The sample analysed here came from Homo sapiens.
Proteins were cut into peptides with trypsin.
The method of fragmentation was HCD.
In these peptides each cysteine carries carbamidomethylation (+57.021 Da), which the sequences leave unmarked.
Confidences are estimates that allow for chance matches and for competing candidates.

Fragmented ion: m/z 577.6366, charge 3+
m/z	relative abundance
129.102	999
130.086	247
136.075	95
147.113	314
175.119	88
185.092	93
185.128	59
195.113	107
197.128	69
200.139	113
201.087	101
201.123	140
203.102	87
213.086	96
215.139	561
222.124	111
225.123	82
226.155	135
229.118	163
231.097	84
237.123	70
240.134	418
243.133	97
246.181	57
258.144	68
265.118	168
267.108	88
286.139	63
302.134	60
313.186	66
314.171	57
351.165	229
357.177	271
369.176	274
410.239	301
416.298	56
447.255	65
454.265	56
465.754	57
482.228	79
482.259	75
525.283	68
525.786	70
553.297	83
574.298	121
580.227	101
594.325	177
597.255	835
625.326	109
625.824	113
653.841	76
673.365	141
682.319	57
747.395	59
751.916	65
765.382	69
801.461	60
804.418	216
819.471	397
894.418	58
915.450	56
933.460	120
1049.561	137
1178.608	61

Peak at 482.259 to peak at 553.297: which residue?
The step is 71.038; alanine (A) has residue mass 71.037 and matches it.

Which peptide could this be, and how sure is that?
(-17.03)-QKELAETEPKFNSVK
Est. probability: 99%

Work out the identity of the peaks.
y1 +K at 147.11, y2 +V at 246.18, y4 +NS at 447.26, y5 +F at 594.33, y7 +PK at 819.47, y7 2+ at 410.24, y9 +TE at 1049.56, y9 2+ at 525.28, y10 +E at 1178.61, y11 2+ +A at 625.33, b2 +(-17.03)-QK at 240.13, b3 +E at 369.18, b3 2+ at 185.09, b4 +L at 482.26, b5 +A at 553.30, y1-H2O at 129.10, y1-NH3 at 130.09, y7-H2O at 801.46, y8-H2O 2+ at 465.75, b2-H2O at 222.12, b3-H2O at 351.17, b7-H2O at 765.38, b8-H2O at 894.42, a4 at 454.27, int. AET at 302.13, int. ELA at 314.17, int. PKFNS at 574.30, int. PKFNSV at 673.37, y9 2+ iso1 at 525.79, y11 2+ iso1 at 625.82

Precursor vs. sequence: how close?
From the calculated m/z, 577.6368, an error of -0.4 ppm follows.

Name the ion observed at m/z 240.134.
m/z 240.134: b2, the first 2 residues (QK), charge 1+.

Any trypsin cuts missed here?
The number of missed sites is 2: after K2 and K10.